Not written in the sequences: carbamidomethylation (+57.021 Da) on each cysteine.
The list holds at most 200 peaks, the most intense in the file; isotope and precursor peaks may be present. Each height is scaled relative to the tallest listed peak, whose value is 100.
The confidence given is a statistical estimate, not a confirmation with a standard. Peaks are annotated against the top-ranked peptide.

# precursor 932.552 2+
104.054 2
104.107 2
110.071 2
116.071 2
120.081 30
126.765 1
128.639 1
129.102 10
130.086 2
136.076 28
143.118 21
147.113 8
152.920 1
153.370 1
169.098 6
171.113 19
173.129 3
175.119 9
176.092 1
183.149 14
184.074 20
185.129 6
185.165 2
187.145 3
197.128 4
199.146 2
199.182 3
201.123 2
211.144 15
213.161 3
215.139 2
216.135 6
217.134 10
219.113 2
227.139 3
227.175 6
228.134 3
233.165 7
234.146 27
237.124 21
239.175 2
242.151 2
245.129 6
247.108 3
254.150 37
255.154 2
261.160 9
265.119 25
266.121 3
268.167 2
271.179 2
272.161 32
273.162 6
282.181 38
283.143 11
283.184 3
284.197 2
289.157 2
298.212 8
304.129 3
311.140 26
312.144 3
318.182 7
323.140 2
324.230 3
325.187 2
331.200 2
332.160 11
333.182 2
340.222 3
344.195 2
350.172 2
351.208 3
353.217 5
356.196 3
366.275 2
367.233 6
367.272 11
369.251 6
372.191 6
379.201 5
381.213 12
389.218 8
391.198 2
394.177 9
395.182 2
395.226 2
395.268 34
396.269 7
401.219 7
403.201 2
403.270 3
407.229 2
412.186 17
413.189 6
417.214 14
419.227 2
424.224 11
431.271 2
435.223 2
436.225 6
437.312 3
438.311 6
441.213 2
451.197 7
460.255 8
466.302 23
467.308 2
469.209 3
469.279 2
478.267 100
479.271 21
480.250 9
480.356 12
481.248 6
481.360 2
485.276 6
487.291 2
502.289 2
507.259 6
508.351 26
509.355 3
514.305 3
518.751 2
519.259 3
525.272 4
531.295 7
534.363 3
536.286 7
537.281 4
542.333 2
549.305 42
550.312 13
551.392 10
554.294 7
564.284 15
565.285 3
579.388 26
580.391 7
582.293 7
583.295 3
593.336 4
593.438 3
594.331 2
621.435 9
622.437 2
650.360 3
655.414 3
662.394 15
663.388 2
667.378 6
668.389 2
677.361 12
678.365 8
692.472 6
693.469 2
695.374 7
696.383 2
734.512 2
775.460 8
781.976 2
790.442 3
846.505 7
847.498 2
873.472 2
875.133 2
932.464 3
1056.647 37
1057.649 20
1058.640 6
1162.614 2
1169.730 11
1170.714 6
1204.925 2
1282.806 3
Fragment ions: 120.081: imm. F | 129.102: y1-H2O | 130.086: y1-NH3 | 136.076: imm. Y | 143.118: a2 | 147.113: y1 | 169.098: int(AP) | 171.113: b2 | 183.149: int(LP-CO) | 185.129: int(LA) | 187.145: int(IT-CO) | 197.128: int(IT-H2O) | 199.182: int(LL-CO) | 211.144: int(LP) | 215.139: int(IT) | 216.135: y2-H2O | 217.134: int(PF-CO) | 227.175: int(LL) | 233.165: int(FL-CO) | 234.146: y2 | 237.124: int(TY-CO) | 245.129: int(PF) | 247.108: int(TY-H2O) | 254.150: b3-H2O | 255.154: b3-H2O 13C | 261.160: int(FL) | 265.119: int(TY) | 266.121: int(TY) 13C | 272.161: b3 | 273.162: b3 13C | 282.181: int(PLA) | 283.143: int(YF-CO) | 283.184: int(PLA) 13C | 298.212: int(LAL) | 311.140: int(YF) | 312.144: int(YF) 13C | 324.230: int(LLP) | 332.160: int(PFS) | 369.251: int(ALLA) | 381.213: y3 | 394.177: int(TYF-H2O) | 395.182: int(TYF-H2O) 13C | 395.268: int(LPLA) | 396.269: int(LPLA) 13C | 403.201: int(APFS) | 407.229: a4 | 412.186: int(TYF) | 413.189: int(TYF) 13C | 417.214: b4-H2O | 424.224: int(YFL) | 435.223: b4 | 437.312: int(LLPL) | 460.255: y4-H2O | 478.267: y4 | 479.271: y4 13C | 508.351: int(PLALL) | 509.355: int(PLALL) 13C | 525.272: int(ITYF) | 531.295: y5-H2O | 549.305: y5 | 550.312: y5 13C | 554.294: a5 | 564.284: b5-H2O | 565.285: b5-H2O 13C | 579.388: int(PLALLA) | 580.391: int(PLALLA) 13C | 582.293: b5 | 583.295: b5 13C | 662.394: y6 | 667.378: a6 | 677.361: b6-H2O | 678.365: b6-H2O 13C | 695.374: b6 | 696.383: b6 13C | 790.442: b7-H2O | 846.505: y8 | 847.498: y15 2+ | 1056.647: y10 | 1057.649: y10 13C | 1169.730: y11 | 1282.806: y12
Likeliest peptide: GITYFLLPLALLAPFSK
Conf.: 99%
Theoretical neutral mass: 1863.0910 Da
Share of listed intensity explained: 74%
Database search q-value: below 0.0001
From protein: RNA-3'-phosphate cyclase (NCU02675, Q7SH54)
Residues whose order the peaks leave open: G1-I2, P8-L9, A10-L11

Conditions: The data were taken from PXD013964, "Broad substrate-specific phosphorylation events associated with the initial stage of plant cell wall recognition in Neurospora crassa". The origin of the sample is Neurospora crassa. Recorded for this sample: strain: FGSC 2489; genotype: wild type; medium: Vogel's salts, pre-grown on 2% sucrose; treatment: cellobiose; dose: 0.5%; time: 2 minute. The digestion used trypsin. Which instrument? Q Exactive.